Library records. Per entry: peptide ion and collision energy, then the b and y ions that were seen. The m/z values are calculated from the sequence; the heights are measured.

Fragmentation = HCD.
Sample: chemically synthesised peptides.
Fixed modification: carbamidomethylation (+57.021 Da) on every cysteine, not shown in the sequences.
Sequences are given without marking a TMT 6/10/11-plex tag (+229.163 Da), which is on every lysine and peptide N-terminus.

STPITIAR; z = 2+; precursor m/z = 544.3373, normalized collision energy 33
175.119: 100 y1; 246.156: 7 y2
317.202: 23 b1; 359.240: 5 y3
418.250: 33 b2; 460.288: 4 y4
628.387: 29 b4; 670.425: 35 y6
729.434: 55 b5; 771.472: 15 y7
842.518: 22 b6; 913.556: 33 b7

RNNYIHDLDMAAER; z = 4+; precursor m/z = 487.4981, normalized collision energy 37
175.119: 43 y1; 193.639: 1 b1++
250.661: 1 b2++; 289.142: 1 y5++
304.162: 9 y2; 307.682: 7 b3++
343.193: 42 b6+++; 375.199: 42 y3
381.535: 89 b7+++; 386.271: 2 b1
389.214: 33 b4++; 419.230: 7 b8+++
445.756: 93 b5++; 446.236: 78 y4
457.572: 63 b9+++; 514.285: 35 b6++
571.799: 100 b7++; 577.276: 52 y5
614.357: 3 b3; 628.341: 5 b8++
685.854: 40 b9++; 692.303: 48 y6
751.375: 2 b10++; 777.421: 6 b4
805.387: 8 y7; 890.505: 9 b5
920.414: 3 y8

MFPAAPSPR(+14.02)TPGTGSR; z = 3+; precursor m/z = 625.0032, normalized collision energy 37
175.119: 58 y1; 287.651: 8 y6++
319.172: 4 y3; 338.175: 6 y7++
361.211: 71 b1; 420.220: 5 y4
471.759: 9 y9++; 477.242: 6 y5
508.279: 100 b2; 563.802: 14 y11++
574.294: 68 y6; 599.320: 9 y12++
599.834: 13 b9++; 605.332: 9 b3
634.839: 7 y13++; 675.342: 46 y7
676.369: 82 b4; 683.365: 86 y14++
727.395: 8 b12++; 747.406: 94 b5
756.900: 60 y15++; 777.919: 5 b13++
806.429: 9 b14++; 849.945: 21 b15++
931.491: 17 b7

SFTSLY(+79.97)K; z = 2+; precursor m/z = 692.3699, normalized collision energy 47
317.202: 100 b1; 376.276: 47 y1
464.271: 46 b2; 565.318: 41 b3
619.305: 23 y2; 652.350: 48 b4
732.389: 9 y3; 765.434: 15 b5
819.422: 12 y4; 920.469: 3 y5
1067.538: 2 y6

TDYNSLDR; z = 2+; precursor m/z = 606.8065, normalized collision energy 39
175.119: 100 y1; 290.146: 5 y2
331.218: 8 b1; 403.230: 3 y3
446.245: 41 b2; 490.262: 4 y4
604.305: 4 y5; 609.308: 13 b3
723.351: 14 b4; 767.368: 24 y6
810.383: 13 b5; 882.395: 5 y7
923.467: 3 b6; 1038.494: 15 b7

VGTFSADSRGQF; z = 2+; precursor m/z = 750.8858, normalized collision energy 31
166.086: 2 y1; 294.145: 2 y2
329.239: 27 b1; 351.166: 2 y3
386.260: 6 b2; 487.308: 8 b3
575.806: 19 b9++; 594.299: 100 y5
604.317: 5 b10++; 634.376: 8 b4
668.346: 13 b11++; 709.326: 2 y6
721.408: 6 b5; 780.363: 2 y7
792.445: 7 b6; 867.396: 5 y8
907.472: 77 b7; 994.504: 3 b8
1014.464: 6 y9; 1115.512: 3 y10
1172.533: 22 y11